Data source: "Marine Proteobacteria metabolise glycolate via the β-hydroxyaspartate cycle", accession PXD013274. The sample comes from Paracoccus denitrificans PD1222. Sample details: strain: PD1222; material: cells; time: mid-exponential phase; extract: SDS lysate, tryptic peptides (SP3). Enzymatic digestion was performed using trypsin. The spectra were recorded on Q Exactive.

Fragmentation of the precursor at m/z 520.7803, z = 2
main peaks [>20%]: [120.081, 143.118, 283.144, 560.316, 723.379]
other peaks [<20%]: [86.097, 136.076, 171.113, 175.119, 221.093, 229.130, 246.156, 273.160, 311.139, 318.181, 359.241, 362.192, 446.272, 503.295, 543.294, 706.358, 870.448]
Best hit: GLFYGGSLAR 0.99
Modifications: none; Chemical formula: C48H73N13O13; Precursor error: +0.9 ppm; Matched intensity: 98%; Taxon: Paracoccus denitrificans; Order taken from the database: G1-L2
Fragment annotation:
| m/z | ion |
|---|---|
| 175.119 | y1 |
| 246.156 | y2 |
| 359.241 | y3 |
| 446.272 | y4 |
| 503.295 | y5 |
| 560.316 | y6 |
| 723.379 | y7 |
| 362.192 | y7(2+) |
| 870.448 | y8 |
| 171.113 | b2 |
| 318.181 | b3 |
| 229.130 | y2-NH3 |
| 543.294 | y6-NH3 |
| 706.358 | y7-NH3 |
| 143.118 | a2 |
| 221.093 | YG internal |
| 283.144 | FY-CO internal |
| 311.139 | FY internal |
| 86.097 | imm. L/I |
| 120.081 | imm. F |
| 136.076 | imm. Y |